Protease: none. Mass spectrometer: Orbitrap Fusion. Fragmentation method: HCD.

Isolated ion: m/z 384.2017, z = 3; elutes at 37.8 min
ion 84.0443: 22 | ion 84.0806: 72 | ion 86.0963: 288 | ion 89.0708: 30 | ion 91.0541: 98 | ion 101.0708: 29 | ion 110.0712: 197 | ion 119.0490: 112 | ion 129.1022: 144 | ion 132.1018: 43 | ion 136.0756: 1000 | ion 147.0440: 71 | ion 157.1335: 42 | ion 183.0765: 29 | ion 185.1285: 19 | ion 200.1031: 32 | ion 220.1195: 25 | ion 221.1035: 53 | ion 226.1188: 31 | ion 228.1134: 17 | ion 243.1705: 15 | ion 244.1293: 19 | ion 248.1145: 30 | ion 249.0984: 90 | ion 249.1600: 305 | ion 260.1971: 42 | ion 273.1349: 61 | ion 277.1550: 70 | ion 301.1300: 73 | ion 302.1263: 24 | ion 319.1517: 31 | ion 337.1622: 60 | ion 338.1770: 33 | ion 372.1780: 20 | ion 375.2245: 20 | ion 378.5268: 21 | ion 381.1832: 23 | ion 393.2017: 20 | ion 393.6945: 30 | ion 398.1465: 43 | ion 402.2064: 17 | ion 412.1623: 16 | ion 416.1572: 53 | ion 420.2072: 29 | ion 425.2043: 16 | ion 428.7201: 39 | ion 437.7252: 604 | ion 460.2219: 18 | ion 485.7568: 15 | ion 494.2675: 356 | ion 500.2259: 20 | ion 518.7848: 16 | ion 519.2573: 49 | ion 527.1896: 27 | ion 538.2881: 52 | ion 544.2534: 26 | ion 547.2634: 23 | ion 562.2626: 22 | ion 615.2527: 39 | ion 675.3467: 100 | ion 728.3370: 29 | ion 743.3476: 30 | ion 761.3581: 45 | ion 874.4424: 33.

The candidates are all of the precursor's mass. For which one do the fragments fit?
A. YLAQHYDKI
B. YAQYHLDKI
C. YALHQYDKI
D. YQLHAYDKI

Selected: A, YLAQHYDKI.

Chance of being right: 0.99
Labelled peaks:
m/z 84.0443: immonium Q-17
m/z 84.0806: immonium K-17
m/z 86.0963: immonium L/I
m/z 101.0708: immonium Q
m/z 110.0712: immonium H
m/z 132.1018: y1
m/z 136.0756: immonium Y
m/z 157.1335: internal-LA-28
m/z 185.1285: internal-LA
m/z 200.1031: internal-AQ
m/z 243.1705: y2-17
m/z 244.1293: internal-DK
m/z 249.1600: a2
m/z 260.1971: y2
m/z 273.1349: internal-HY-28
m/z 277.1550: b2
m/z 301.1300: internal-HY
m/z 337.1622: internal-AQH
m/z 338.1770: y5^2
m/z 375.2245: y3
m/z 378.5268: precursor-17^3
m/z 393.2017: y6-18^2
m/z 393.6945: y6-17^2
m/z 402.2064: y6^2
m/z 416.1572: internal-HYD
m/z 428.7201: y7-18^2
m/z 437.7252: y7^2
m/z 485.7568: y8-17^2
m/z 494.2675: y8^2
m/z 500.2259: internal-AQHY
m/z 538.2881: y4
m/z 544.2534: internal-HYDK
m/z 675.3467: y5
m/z 874.4424: y7